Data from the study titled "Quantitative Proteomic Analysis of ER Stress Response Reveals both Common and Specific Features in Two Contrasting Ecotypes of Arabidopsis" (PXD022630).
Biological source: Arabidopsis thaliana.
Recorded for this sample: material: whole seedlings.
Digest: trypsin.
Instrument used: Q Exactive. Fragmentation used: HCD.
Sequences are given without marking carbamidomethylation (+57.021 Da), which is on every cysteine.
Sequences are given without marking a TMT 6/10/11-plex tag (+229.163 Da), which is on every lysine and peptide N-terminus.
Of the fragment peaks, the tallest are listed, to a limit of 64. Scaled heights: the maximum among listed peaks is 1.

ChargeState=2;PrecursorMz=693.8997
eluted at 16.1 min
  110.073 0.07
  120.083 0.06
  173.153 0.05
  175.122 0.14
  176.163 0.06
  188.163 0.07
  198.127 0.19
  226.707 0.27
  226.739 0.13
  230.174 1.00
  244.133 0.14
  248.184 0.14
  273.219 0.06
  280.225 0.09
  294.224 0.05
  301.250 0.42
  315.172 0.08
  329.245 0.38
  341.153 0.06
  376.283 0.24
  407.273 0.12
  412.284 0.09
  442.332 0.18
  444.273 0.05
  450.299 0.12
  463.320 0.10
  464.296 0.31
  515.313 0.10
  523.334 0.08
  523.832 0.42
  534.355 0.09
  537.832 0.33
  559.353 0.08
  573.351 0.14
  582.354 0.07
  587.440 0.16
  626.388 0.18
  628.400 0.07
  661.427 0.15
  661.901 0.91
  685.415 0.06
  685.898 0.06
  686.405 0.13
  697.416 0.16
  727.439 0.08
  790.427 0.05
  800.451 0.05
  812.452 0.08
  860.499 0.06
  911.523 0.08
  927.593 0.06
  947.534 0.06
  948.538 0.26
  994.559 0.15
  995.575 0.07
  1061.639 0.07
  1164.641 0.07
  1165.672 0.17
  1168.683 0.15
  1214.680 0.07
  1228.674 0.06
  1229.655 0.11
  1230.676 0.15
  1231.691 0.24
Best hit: VM[Oxidation]VDYASK
Estimated probability: 99%
Mods: oxidation on M2
Cleavages seen: 7 of 7
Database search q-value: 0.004
Order not shown by the fragments: none
Peak labels: cleaved tag (230.174), prec-CH4SO 2+ (661.901), a1 (301.250), b1 (329.245), y1 (376.283), b4-CH4SO (626.388), y4 (697.416), y7-CH4SO (994.559), y2 (463.320), y3 (534.355), b2-CH4SO (412.284), y6 (911.523), y5 (812.452), y7-CH4SO M+1 (995.575), b6-CH4SO (860.499), b7-CH4SO (947.534)